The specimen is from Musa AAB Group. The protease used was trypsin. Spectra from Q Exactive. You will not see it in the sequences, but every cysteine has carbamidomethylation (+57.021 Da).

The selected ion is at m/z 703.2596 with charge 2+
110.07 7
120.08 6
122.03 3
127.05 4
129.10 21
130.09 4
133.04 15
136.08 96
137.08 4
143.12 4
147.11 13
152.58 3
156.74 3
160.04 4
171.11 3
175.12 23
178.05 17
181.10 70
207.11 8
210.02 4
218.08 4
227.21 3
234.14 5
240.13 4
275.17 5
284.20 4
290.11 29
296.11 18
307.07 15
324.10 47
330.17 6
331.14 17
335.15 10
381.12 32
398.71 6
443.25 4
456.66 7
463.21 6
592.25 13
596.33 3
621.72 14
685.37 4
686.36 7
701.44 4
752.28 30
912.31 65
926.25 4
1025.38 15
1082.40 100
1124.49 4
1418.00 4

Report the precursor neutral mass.
1404.505 Da, found by subtracting 1.00728 from the m/z and multiplying the difference by 2.

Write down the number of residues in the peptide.
It contains 10 residues.

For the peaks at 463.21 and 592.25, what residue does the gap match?
The observed gap, 129.04, agrees with the residue mass of glutamate (E), 129.04.

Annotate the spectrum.
y1 +R 175.12 | y2 +C 335.15 | y3 +Q 463.21 | y4 +E 592.25 | y5 +C 752.28 | y6 +C 912.31 | y6 2+ 456.66 | y7 +L 1025.38 | y8 +G 1082.40 | y9 2+ +C 621.72 | b2 +YC 324.10 | b3 +G 381.12 | a2 296.11 | int(CGL) 331.14 | imm C(cam) 133.04 | imm Y 136.08

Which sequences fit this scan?
YCGLCCEQCR - very strong, 99%